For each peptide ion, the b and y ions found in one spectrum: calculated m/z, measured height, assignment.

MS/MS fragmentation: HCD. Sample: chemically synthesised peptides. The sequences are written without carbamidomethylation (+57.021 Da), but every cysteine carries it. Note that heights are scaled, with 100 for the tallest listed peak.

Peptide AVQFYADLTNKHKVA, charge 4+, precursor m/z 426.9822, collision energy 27
m/z=171.113, I=24 [b2]; m/z=189.123, I=14 [y2]; m/z=227.642, I=2 [y4^2]; m/z=299.171, I=75 [b3]; m/z=304.187, I=4 [y8^3]; m/z=317.218, I=9 [y3]; m/z=342.529, I=5 [y9^3]; m/z=348.711, I=4 [y6^2]; m/z=366.208, I=7 [y10^3]; m/z=399.235, I=32 [y7^2]
m/z=420.563, I=10 [y11^3]; m/z=446.240, I=36 [b4]; m/z=454.277, I=14 [y4]; m/z=455.777, I=45 [y8^2]; m/z=469.586, I=2 [y12^3]; m/z=506.268, I=35 [b13^3]; m/z=513.291, I=83 [y9^2]; m/z=548.809, I=100 [y10^2]; m/z=582.372, I=4 [y5]; m/z=609.303, I=12 [b5]
m/z=630.341, I=28 [y11^2]; m/z=696.415, I=7 [y6]; m/z=703.875, I=9 [y12^2]; m/z=797.463, I=11 [y7]; m/z=910.547, I=2 [y8]; m/z=1025.574, I=2 [y9]

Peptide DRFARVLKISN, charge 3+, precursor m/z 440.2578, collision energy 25
m/z=133.061, I=67 [y1]; m/z=220.093, I=49 [y2]; m/z=323.675, I=14 [b5^2]; m/z=373.209, I=3 [b6^2]; m/z=429.751, I=21 [b7^2]; m/z=461.272, I=4 [y4]; m/z=490.241, I=3 [b4]; m/z=493.798, I=81 [b8^2]; m/z=524.319, I=11 [y9^2]; m/z=550.340, I=100 [b9^2]
m/z=574.356, I=4 [y5]; m/z=593.856, I=88 [b10^2]; m/z=673.424, I=5 [y6]

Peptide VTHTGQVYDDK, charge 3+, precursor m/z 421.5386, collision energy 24
m/z=147.113, I=12 [y1]; m/z=201.123, I=1 [b2]; m/z=262.140, I=53 [y2]; m/z=270.619, I=16 [y4^2]; m/z=312.659, I=12 [b6^2]; m/z=320.153, I=6 [y5^2]; m/z=338.182, I=5 [b3]; m/z=362.193, I=2 [b7^2]; m/z=377.167, I=33 [y3]; m/z=439.230, I=4 [b4]
m/z=496.251, I=6 [b5]; m/z=501.238, I=1 [b9^2]; m/z=531.746, I=6 [y9^2]; m/z=540.230, I=100 [y4]; m/z=582.270, I=30 [y10^2]; m/z=624.310, I=65 [b6]; m/z=639.298, I=35 [y5]; m/z=723.378, I=17 [b7]; m/z=767.357, I=1 [y6]; m/z=824.378, I=3 [y7]
m/z=925.426, I=6 [y8]

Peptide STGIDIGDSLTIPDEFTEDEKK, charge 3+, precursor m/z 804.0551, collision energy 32
m/z=147.113, I=6 [y1]; m/z=189.087, I=14 [b2]; m/z=246.108, I=10 [b3]; m/z=275.208, I=6 [y2]; m/z=359.193, I=6 [b4]; m/z=404.250, I=5 [y3]; m/z=474.219, I=16 [b5]; m/z=519.277, I=5 [y4]; m/z=587.304, I=8 [b6]; m/z=619.283, I=29 [y10^2]
m/z=644.325, I=1 [b7]; m/z=648.320, I=5 [y5]; m/z=675.825, I=4 [y11^2]; m/z=749.368, I=10 [y6]; m/z=759.352, I=3 [b8]; m/z=846.384, I=3 [b9]; m/z=896.436, I=9 [y7]; m/z=912.431, I=3 [y16^2]; m/z=1025.479, I=11 [y8]; m/z=1026.486, I=6 [y18^2]
m/z=1140.505, I=6 [y9]; m/z=1237.558, I=100 [y10]; m/z=1350.642, I=9 [y11]; m/z=1451.690, I=12 [y12]

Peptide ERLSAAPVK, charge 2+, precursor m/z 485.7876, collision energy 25
m/z=147.113, I=89 [y1]; m/z=246.181, I=5 [y2]; m/z=286.151, I=5 [b2]; m/z=314.674, I=12 [b6^2]; m/z=343.234, I=50 [y3]; m/z=363.201, I=58 [b7^2]; m/z=399.235, I=2 [b3]; m/z=412.735, I=4 [b8^2]; m/z=414.271, I=5 [y4]; m/z=421.266, I=76 [y8^2]
m/z=485.308, I=1 [y5]; m/z=557.304, I=6 [b5]; m/z=572.340, I=3 [y6]; m/z=628.341, I=100 [b6]; m/z=685.424, I=7 [y7]; m/z=725.394, I=2 [b7]; m/z=824.462, I=79 [b8]

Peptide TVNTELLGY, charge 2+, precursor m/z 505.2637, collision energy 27
m/z=182.081, I=100 [y1]; m/z=201.123, I=6 [b2]; m/z=239.103, I=64 [y2]; m/z=315.166, I=4 [b3]; m/z=352.187, I=5 [y3]; m/z=416.214, I=2 [b4]; m/z=545.257, I=7 [b5]; m/z=594.313, I=2 [y5]; m/z=658.341, I=10 [b6]; m/z=828.446, I=14 [b8]

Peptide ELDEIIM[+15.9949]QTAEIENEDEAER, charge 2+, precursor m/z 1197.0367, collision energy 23
m/z=175.119, I=21 [y1]; m/z=304.162, I=16 [y2]; m/z=375.199, I=20 [y3]; m/z=487.203, I=21 [b4]; m/z=504.241, I=11 [y4]; m/z=600.288, I=35 [b5]; m/z=619.268, I=25 [y5]; m/z=713.372, I=33 [b6]; m/z=748.311, I=12 [y6]; m/z=860.407, I=25 [b7]
m/z=862.354, I=54 [y7]; m/z=897.397, I=9 [y15^2]; m/z=953.939, I=10 [y16^2]; m/z=988.466, I=24 [b8]; m/z=991.396, I=100 [y8]; m/z=1018.460, I=4 [y17^2]; m/z=1075.973, I=12 [y18^2]; m/z=1089.513, I=25 [b9]; m/z=1104.480, I=64 [y9]; m/z=1160.550, I=17 [b10]
m/z=1233.523, I=43 [y10]; m/z=1289.593, I=39 [b11]; m/z=1304.560, I=41 [y11]; m/z=1402.677, I=29 [b12]; m/z=1405.608, I=31 [y12]; m/z=1531.720, I=4 [b13]; m/z=1533.666, I=14 [y13]; m/z=1680.702, I=20 [y14]

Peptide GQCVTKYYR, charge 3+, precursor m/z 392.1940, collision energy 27
m/z=175.119, I=21 [y1]; m/z=186.087, I=36 [b2]; m/z=251.126, I=5 [y3^2]; m/z=315.174, I=11 [y4^2]; m/z=338.182, I=24 [y2]; m/z=346.118, I=4 [b3]; m/z=365.698, I=29 [y5^2]; m/z=415.232, I=24 [y6^2]; m/z=495.247, I=100 [y7^2]; m/z=501.246, I=85 [y3]
m/z=629.341, I=27 [y4]; m/z=730.388, I=70 [y5]; m/z=829.457, I=5 [y6]

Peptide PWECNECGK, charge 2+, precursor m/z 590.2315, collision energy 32
m/z=147.113, I=7 [y1]; m/z=204.134, I=15 [y2]; m/z=284.139, I=47 [b2]; m/z=364.165, I=34 [y3]; m/z=413.182, I=12 [b3]; m/z=493.208, I=10 [y4]; m/z=541.705, I=8 [y8^2]; m/z=573.213, I=5 [b4]; m/z=607.250, I=16 [y5]; m/z=687.255, I=3 [b5]
m/z=767.281, I=45 [y6]; m/z=816.298, I=4 [b6]; m/z=896.324, I=100 [y7]; m/z=976.329, I=1 [b7]; m/z=1082.403, I=69 [y8]

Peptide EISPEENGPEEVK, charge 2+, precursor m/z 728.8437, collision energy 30
m/z=147.113, I=28 [y1]; m/z=243.134, I=18 [b2]; m/z=246.181, I=17 [y2]; m/z=330.166, I=6 [b3]; m/z=564.264, I=100 [y10^2]; m/z=601.319, I=7 [y5]; m/z=607.780, I=39 [y11^2]; m/z=658.341, I=19 [y6]; m/z=772.384, I=25 [y7]; m/z=901.426, I=19 [y8]
m/z=1030.469, I=13 [y9]; m/z=1127.521, I=42 [y10]; m/z=1214.554, I=33 [y11]